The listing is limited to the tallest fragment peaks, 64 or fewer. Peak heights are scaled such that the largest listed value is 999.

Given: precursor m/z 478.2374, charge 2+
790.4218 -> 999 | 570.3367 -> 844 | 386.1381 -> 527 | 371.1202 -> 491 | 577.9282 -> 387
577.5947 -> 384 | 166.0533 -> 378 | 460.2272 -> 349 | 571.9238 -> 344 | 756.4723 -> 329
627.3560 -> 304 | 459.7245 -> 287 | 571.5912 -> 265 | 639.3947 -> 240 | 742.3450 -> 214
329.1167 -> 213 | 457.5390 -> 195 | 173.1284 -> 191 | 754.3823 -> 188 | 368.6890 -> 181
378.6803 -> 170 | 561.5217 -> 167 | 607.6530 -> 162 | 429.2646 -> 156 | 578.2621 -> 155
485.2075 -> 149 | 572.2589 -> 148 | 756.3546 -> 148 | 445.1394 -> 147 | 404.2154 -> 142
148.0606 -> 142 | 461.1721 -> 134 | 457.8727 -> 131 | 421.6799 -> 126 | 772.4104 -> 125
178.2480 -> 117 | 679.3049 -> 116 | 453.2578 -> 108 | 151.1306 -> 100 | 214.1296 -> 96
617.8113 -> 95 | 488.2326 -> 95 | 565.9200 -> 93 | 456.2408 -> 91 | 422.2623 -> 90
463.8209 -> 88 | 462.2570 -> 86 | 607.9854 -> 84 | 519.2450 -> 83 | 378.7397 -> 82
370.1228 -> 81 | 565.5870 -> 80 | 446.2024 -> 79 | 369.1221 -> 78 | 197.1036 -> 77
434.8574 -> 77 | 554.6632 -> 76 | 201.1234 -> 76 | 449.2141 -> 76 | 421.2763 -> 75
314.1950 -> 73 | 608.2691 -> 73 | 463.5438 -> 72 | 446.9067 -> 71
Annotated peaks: 166.0533 is y1, 197.1036 is b2-17, 214.1296 is b2, 329.1167 is y2, 386.1381 is y3, 453.2578 is b5-18, 485.2075 is y4, 570.3367 is b6, 627.3560 is b7, 742.3450 is y7, 772.4104 is b8-18, 790.4218 is b8
Best candidate: GRVGTVGYM(+15.99) (0.99)
Modifications: oxidation on M9; Calculated monoisotopic mass: 954.4593 Da; Share of listed intensity explained: 34%; Bonds covered: 5 of 8; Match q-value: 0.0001; Measured neutral mass: 954.460 Da; Stretches of unproven order: G1-R2, V3-T5

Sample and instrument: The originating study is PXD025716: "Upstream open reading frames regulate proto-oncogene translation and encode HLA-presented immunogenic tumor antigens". The specimen is from Homo sapiens. The sample: material: CD34-enriched hematopoietic progenitor cells from mobilized blood; clinical group: benign (no hematological malignancy); extract: HLA class I peptides (W6/32 immunoaffinity); method: nano-LC-MS/MS, Orbitrap Fusion Lumos, CID, positive. The spectra come from peptides that were not subjected to protease digestion. Fragmentation used: CID.